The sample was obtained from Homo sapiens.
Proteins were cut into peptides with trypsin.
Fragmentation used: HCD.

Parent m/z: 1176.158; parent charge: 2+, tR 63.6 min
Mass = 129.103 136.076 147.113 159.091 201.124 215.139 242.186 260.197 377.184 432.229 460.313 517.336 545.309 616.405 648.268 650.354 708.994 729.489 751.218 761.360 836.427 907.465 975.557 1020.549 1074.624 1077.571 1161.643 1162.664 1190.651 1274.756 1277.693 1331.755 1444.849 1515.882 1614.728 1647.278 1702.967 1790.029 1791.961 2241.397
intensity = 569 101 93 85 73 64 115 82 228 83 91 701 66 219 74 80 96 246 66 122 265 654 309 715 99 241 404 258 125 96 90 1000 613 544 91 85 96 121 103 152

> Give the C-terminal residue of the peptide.
Lysine [K].

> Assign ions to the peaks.
y1 +K (147.113), y2 +L (260.197), y4 +SI (460.313), y5 +G (517.336), y6 +V (616.405), y7 +L (729.489), y9 +MD (975.557), y10 +V (1074.624), y11 +S (1161.643), y12 +L (1274.756), y13 +G (1331.755), y14 +I (1444.849), y15 +A (1515.882), b2 +LK (242.186), b6 (650.354), b7 +W (836.427), b8 +A (907.465), b9 +I (1020.549), b10 +G (1077.571), b11 +L (1190.651), b12 +S (1277.693), y1-H2O (129.103), b5-H2O (545.309), a11 (1162.664), int LS (201.124), immonium Y (136.076), immonium W (159.091)

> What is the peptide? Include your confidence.
LKGYTSWAIGLSVMDLVGSILK
Reliability: 99%

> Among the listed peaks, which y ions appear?
y1, y2, y4, y5, y6, y7, y9, y10, y11, y12, y13, y14 and y15.

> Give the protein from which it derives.
L-lactate dehydrogenase C chain (LDHC, P07864), residues 244 to 265.

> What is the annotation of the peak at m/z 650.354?
m/z 650.354, ion b6, the first 6 residues (LKGYTS), charge 1+.